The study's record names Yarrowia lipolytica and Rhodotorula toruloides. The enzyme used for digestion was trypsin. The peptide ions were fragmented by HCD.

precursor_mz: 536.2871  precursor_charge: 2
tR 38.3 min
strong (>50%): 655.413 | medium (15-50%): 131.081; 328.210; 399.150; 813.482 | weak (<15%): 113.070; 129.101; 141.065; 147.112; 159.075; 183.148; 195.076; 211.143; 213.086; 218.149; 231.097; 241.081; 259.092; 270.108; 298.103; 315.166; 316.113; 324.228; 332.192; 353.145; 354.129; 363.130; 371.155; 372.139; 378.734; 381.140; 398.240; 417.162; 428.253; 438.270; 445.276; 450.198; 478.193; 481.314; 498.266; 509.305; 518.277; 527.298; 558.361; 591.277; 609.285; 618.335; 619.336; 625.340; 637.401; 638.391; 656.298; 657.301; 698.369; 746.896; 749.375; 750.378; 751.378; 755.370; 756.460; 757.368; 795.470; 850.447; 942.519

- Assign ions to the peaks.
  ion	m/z
y1	147.112
y2	218.149
y3	332.192
y4	445.276
y5	558.361
y6	655.413
y6^2	328.210
y7	756.460
y7^2	378.734
y8	813.482
y9	942.519
b2	259.092
b3	316.113
b4	417.162
y1-H2O	129.101
y3-NH3	315.166
y4-NH3	428.253
y6-NH3	638.391
y8-H2O	795.470
y8-H2O^2	398.240
b2-H2O	241.081
b3-H2O	298.103
b4-H2O	399.150
b6-H2O	609.285
a2	231.097
int. GT-CO	131.081
int. GT-H2O	141.065
int. GT	159.075
int. PL-CO	183.148
int. PL	211.143
int. PLL	324.228
int. PLLN	438.270
int. PLLNA	509.305

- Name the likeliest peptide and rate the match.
  EEGTPLLNAK
ID confidence: 99%

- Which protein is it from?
  RHTO0S14e03554g1_1 (RHTO0S_14e03554g, A0A061BBU3, Rhodotorula toruloides), residues 492 to 501 (shared; other genes: 3).

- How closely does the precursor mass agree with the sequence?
  theoretical_mz=536.2877; error=-1.1 ppm.

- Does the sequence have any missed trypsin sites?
  It has none.

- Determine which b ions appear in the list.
  b2, b3 and b4.